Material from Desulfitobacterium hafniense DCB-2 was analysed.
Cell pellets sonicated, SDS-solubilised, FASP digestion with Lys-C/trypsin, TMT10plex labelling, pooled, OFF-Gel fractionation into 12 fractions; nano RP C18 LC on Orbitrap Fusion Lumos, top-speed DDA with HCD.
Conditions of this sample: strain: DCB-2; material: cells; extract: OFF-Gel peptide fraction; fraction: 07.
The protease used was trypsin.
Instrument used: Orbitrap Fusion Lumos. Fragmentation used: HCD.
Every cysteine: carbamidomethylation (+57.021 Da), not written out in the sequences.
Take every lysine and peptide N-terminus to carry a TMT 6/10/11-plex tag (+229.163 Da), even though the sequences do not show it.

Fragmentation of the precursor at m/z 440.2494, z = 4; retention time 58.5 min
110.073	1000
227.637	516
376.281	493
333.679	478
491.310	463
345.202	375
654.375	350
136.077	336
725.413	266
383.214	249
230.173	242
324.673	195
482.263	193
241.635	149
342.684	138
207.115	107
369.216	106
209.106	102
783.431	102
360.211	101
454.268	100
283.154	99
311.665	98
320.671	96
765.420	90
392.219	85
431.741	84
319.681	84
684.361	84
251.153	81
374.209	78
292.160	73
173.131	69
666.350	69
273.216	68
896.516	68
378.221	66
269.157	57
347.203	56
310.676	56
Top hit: DHTTVLHAYDK - 99%
PTMs: only the fixed ones; Molecular formula: C73[13C]8H126N18[15N]2O23; Calculated monoisotopic mass: 1756.9514 Da; Explained intensity: 77%; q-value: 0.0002; Observed mass: 1756.968 Da; Residues whose order the peaks leave open: none
Explained peaks:
110.07,H immonium
136.08,Y immonium
209.11,internal-HA
230.17,cleaved tag
241.64,b2++
251.15,internal-LH
283.15,b3-H2O++
292.16,b3++
333.68,b4-H2O++
342.68,b4++
345.20,b1
376.28,y1
383.21,b5-H2O++
392.22,b5++
431.74,y5++
454.27,a2
482.26,b2
491.31,y2
654.38,y3
666.35,b4-H2O
684.36,b4
725.41,y4
765.42,b5-H2O
783.43,b5
896.52,b6